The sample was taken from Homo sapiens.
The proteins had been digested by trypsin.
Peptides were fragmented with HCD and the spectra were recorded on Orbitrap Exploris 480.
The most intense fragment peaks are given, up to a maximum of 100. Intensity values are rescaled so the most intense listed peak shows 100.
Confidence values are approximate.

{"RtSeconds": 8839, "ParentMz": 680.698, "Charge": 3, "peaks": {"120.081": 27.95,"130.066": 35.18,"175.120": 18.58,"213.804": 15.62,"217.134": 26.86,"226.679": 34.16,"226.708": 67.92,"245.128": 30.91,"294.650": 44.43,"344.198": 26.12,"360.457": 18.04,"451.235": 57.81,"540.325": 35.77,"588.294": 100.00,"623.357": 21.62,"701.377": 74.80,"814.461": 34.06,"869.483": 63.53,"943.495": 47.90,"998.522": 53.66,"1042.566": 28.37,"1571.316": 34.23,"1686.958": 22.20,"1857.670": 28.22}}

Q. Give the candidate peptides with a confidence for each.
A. PPFVVTLDEVELIHFER
Certainty: secure
Not ruled out: none found

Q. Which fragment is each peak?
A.
175.120  y1
451.235  y3
588.294  y4
294.650  y4^2
701.377  y5
814.461  y6
943.495  y7
1042.566  y8
540.325  b5
869.483  b8
998.522  b9
623.357  b6-18
217.134  internal PF-28
245.128  internal PF
344.198  internal PFV
120.081  Imm-F

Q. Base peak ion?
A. The ion at m/z 588.294 is y4, corresponding to the last 4 residues (HFER), charge 1+.